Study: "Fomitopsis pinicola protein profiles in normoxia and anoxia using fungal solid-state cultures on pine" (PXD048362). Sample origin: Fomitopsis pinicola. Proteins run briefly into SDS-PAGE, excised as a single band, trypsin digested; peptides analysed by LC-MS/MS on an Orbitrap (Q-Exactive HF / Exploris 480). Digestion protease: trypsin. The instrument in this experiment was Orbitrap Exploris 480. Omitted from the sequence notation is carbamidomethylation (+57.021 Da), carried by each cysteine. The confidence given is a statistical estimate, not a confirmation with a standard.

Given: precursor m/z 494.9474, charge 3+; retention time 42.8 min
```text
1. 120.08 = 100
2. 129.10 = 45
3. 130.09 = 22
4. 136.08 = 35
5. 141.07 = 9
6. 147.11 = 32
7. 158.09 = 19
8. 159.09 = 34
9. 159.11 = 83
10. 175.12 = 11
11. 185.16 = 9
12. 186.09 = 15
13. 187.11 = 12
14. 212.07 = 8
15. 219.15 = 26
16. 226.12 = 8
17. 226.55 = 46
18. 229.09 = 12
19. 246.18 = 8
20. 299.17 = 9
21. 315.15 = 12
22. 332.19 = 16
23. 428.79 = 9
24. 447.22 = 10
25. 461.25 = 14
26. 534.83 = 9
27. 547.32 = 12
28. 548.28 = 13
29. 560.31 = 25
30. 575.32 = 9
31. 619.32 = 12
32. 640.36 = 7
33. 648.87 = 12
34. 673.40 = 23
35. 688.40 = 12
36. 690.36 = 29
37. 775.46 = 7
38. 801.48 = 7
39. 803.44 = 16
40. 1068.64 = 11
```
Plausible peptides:
* SVNNPDLRVELVK [90%]
Formula: C64H111N19O21; Intensity explained: 31%; Backbone bonds with an ion: 5 of 12; Precursor neutral mass: 1481.820 Da; Order not shown by the fragments: S1-V2, P5-D6, L7-L11
Matched peaks:
y1-H2O	129.10
y1-NH3	130.09
y1	147.11
a2	159.11
b2	187.11
y2	246.18
y7^2	428.79
y9^2	534.83
y11-NH3^2	640.36
y11^2	648.87
y9	1068.64
Further peaks fit a co-eluting peptide: NALAAPFER [z=2] - y1 175.12, b2 186.09, b3 299.17, y4 548.28, y5 619.32, y6 690.36, y7 803.44